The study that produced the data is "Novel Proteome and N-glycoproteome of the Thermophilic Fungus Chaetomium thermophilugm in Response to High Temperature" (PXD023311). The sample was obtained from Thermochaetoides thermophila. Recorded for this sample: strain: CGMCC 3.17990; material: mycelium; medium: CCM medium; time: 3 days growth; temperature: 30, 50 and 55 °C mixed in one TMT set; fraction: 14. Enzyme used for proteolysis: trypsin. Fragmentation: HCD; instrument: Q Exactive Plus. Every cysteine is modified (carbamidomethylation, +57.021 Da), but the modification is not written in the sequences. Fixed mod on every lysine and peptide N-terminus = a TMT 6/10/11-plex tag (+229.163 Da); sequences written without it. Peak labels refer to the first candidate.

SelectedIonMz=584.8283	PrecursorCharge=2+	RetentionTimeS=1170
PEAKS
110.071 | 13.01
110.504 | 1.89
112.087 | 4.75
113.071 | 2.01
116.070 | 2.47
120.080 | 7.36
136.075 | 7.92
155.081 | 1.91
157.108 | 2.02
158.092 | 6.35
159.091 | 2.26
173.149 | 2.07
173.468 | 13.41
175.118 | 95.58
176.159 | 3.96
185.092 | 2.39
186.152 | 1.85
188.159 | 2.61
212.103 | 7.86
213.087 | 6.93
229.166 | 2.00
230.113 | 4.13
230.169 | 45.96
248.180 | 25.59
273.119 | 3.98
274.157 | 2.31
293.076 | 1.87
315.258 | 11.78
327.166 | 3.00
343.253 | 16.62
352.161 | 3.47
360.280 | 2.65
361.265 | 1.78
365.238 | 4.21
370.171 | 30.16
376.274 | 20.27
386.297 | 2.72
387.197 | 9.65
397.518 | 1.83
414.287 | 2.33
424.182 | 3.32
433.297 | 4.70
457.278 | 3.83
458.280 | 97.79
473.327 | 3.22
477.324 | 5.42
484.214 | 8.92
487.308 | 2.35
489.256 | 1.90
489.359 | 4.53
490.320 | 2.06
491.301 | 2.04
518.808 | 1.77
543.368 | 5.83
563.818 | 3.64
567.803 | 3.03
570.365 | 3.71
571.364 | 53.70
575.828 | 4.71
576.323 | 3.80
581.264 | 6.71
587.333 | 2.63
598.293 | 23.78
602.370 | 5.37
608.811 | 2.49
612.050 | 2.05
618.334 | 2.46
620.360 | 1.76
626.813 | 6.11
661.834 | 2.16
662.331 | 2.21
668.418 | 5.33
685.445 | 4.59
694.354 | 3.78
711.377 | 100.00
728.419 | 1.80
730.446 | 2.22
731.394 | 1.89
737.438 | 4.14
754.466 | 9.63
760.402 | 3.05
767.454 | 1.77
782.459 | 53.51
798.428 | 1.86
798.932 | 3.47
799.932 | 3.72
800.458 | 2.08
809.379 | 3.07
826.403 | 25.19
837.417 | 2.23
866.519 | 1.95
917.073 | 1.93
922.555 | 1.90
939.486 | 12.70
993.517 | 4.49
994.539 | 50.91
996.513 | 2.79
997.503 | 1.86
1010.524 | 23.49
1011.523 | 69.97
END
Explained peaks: 711.377 y6+ | 458.280 b2+ | 175.118 y1+ | 571.364 b3+ | 782.459 b5+ | 994.539 b7+ | 230.169 intact tag | 370.171 y3-NH3+ | 826.403 y7+ | 598.293 y5+ | 343.253 b1+ | 315.258 a1+ | 387.197 y3+ | 754.466 a5+ | 484.214 y4-NH3+ | 212.103 int(PN) | 213.087 int(PD) | 581.264 y5-NH3+ | 158.092 y1-NH3+ | 543.368 a3+ | 668.418 b4+ | 112.087 Imm-R-NH3 | 575.828 precursor-H2O++ | 273.119 y2-NH3+ | 694.354 y6-NH3+ | 424.182 int(PNPD) | 809.379 y7-NH3+ | 185.092 int(PD-CO) | 157.108 y1-H2O+
Leading candidate: LDLPNPDR
Estimated probability: 0.99
Mods: only the fixed ones
Molecular formula: C48[13C]4H86N13[15N]O16
Monoisotopic mass: 1167.6451 Da
Error: -2.6 ppm
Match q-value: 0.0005
From protein: Deoxycytidylate deaminase (CTHT_0052290, G0SDM3)
Location: 200-207
Protein's organism: Chaetomium thermophilum
Neutral mass: 1167.642 Da
Residues whose order the peaks leave open: P6-D7